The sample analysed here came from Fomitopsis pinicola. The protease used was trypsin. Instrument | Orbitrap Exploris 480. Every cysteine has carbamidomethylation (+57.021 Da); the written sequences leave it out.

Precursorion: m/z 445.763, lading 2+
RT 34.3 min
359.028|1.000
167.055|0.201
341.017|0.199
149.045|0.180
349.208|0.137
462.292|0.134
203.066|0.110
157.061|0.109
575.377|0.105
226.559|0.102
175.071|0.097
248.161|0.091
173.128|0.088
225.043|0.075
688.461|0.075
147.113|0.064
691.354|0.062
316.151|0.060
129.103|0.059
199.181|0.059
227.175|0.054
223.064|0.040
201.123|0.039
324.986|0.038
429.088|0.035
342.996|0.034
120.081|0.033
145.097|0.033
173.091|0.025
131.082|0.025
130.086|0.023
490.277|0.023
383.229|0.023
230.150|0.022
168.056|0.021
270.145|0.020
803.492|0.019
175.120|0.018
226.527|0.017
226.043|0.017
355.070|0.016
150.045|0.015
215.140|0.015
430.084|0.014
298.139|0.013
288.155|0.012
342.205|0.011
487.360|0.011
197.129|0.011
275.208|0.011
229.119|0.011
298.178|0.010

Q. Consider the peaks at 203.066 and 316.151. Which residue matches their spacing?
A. The two peaks differ by 113.085; this matches leucine or isoleucine (L/I), residue mass 113.084.

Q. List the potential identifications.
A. SDLIITTK
ID confidence: very high, 99%
Other possibilities: -

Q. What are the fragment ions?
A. 349.208 [y3], 462.292 [y4], 203.066 [b2], 575.377 [y5], 175.071 [a2], 248.161 [y2], 688.461 [y6], 147.113 [y1], 316.151 [b3], 129.103 [y1-H2O], 130.086 [y1-NH3], 230.150 [y2-H2O], 803.492 [y7], 298.139 [b3-H2O], 288.155 [a3], 342.205 [int(DLI)]

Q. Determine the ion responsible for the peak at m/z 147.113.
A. The signal at m/z 147.113 is annotated y1: the last residue (K), charge 1+.